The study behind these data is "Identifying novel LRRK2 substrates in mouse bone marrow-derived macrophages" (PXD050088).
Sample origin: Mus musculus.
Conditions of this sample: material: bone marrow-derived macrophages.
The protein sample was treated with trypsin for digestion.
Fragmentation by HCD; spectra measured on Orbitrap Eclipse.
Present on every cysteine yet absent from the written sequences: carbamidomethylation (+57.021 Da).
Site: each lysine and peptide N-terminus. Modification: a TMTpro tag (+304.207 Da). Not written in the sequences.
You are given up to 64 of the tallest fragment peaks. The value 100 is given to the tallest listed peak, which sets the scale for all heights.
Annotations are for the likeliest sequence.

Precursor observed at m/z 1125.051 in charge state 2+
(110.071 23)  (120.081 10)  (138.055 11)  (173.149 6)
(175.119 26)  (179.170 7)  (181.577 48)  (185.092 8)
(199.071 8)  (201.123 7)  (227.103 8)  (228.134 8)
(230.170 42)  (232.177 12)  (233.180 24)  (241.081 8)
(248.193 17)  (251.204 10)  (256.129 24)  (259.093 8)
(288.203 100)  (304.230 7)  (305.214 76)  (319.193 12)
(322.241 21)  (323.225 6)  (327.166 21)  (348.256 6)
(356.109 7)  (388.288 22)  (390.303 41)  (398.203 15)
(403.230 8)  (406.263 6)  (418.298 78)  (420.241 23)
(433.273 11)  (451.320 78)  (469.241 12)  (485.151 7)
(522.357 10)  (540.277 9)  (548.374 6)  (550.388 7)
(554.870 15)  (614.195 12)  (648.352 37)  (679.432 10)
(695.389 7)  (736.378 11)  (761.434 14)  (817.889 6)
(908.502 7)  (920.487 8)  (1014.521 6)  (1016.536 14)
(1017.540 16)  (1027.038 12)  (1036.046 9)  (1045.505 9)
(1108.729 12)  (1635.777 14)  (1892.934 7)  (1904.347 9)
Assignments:
| m/z | ion |
|---|---|
| 120.081 | Imm-F |
| 305.214 | cleaved tag |
| 420.241 | b1+ |
| 451.320 | y1+ |
| 648.352 | b3+ |
| 695.389 | y3+ |
| 761.434 | b4+ |
| 908.502 | b5+ |
Best candidate: DIDLFGSDEEEEDK [0.90]
Share of listed intensity explained: 22%
Bond coverage: 6 of 13
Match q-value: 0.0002
Precursor neutral mass: 2248.087 Da
Residues whose order the peaks leave open: I2-D3, G6-E11, E12-D13